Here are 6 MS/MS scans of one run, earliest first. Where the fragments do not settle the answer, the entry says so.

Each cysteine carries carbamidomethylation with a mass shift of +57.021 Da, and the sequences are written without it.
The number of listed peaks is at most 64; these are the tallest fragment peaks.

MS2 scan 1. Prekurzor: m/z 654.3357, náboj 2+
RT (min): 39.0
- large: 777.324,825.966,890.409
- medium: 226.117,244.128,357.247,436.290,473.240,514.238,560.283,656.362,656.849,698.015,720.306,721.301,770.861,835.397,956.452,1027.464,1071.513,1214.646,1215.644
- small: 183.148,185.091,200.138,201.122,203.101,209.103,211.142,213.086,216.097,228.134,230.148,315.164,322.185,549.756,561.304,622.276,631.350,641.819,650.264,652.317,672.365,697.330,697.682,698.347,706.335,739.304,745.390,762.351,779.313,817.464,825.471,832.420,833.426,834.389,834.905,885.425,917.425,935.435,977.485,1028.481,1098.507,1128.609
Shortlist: none found

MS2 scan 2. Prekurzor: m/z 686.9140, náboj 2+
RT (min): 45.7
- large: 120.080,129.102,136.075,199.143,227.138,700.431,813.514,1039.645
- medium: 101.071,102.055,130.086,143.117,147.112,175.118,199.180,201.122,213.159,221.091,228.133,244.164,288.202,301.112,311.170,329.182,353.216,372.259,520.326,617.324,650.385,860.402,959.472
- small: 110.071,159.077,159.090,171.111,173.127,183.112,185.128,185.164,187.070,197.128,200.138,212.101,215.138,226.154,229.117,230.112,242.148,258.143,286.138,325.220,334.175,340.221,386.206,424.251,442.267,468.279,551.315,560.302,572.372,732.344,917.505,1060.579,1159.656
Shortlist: unknown

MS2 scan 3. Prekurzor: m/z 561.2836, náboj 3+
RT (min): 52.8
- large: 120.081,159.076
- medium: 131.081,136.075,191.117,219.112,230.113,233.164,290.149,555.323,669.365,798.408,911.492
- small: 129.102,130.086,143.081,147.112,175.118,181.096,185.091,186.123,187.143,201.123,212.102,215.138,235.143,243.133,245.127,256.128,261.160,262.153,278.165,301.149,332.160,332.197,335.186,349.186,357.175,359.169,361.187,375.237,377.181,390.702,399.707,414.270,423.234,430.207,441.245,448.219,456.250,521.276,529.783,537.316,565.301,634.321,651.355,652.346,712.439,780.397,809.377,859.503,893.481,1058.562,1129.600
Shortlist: unknown

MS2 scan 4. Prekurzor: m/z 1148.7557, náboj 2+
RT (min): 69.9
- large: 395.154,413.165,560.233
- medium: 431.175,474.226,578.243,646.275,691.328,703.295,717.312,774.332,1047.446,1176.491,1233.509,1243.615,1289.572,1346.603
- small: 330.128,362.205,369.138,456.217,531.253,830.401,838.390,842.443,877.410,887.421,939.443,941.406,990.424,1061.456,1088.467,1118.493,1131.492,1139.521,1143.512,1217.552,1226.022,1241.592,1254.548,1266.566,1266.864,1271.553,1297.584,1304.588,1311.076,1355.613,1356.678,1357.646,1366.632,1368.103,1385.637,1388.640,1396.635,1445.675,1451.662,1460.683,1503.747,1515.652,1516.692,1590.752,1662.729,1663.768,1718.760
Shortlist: no reliable match

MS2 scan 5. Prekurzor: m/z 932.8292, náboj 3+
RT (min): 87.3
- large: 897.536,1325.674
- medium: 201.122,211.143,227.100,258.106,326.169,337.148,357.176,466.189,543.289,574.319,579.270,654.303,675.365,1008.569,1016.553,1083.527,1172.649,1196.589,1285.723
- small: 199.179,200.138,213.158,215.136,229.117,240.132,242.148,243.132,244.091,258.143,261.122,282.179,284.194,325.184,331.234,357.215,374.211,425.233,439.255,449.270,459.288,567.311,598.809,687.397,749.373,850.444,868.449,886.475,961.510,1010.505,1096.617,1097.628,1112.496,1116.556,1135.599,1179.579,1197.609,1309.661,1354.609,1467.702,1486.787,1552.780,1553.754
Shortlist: unknown

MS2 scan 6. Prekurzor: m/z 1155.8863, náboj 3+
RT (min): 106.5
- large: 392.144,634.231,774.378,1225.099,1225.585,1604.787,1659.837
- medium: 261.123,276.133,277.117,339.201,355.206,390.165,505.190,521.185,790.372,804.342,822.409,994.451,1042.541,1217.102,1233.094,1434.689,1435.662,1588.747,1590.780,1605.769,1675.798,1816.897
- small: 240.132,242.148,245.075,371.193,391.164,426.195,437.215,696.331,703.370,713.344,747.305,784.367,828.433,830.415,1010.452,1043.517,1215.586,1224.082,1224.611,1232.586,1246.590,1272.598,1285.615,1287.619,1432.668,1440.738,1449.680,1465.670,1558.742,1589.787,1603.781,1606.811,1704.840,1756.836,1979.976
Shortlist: unidentified

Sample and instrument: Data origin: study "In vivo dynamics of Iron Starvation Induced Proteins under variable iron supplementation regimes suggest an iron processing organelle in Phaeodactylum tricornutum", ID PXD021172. Taxon: Phaeodactylum tricornutum. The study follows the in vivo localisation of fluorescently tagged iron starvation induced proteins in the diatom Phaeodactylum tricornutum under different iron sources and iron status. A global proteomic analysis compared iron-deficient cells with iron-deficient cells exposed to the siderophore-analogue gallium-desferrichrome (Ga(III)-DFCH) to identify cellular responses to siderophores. Sample details: material: cells. For digestion, trypsin was used. Instrument of acquisition: Q Exactive Plus.